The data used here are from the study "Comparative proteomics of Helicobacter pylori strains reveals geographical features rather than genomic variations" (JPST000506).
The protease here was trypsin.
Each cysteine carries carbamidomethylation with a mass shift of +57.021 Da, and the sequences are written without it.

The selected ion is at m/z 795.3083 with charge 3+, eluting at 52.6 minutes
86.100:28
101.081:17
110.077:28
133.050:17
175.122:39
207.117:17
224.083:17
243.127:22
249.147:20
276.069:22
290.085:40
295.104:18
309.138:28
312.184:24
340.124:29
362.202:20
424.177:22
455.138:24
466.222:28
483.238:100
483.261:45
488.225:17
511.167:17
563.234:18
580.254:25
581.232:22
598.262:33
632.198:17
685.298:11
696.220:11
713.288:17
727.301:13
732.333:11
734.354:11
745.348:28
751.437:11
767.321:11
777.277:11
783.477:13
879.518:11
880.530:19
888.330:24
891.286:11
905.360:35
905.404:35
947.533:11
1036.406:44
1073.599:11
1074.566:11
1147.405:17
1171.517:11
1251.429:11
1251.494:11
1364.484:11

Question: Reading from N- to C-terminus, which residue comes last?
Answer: Residue: arginine (R).

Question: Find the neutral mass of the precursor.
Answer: In daltons, 2382.903, from (m/z − 1.00728) × 3.

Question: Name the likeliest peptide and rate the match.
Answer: ANGNCDVCELSQMCFN[+0.9840]GGGHR
Assignment confidence: 98%

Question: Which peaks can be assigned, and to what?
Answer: 175.122 (y1), 312.184 (y2), 340.124 (b4-NH3), 466.222 (y5-NH3), 483.238 (y5), 581.232 (y6-NH3), 598.262 (y6), 632.198 (b6), 713.288 (b7-H2O), 745.348 (y7), 888.330 (y8-NH3), 891.286 (b8), 905.360 (y8), 1036.406 (y9), 1147.405 (y10-NH3), 1251.494 (y11)

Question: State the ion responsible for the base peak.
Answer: m/z 483.238 is assigned as y5, that is, the last 5 residues (GGGHR), charge 1+.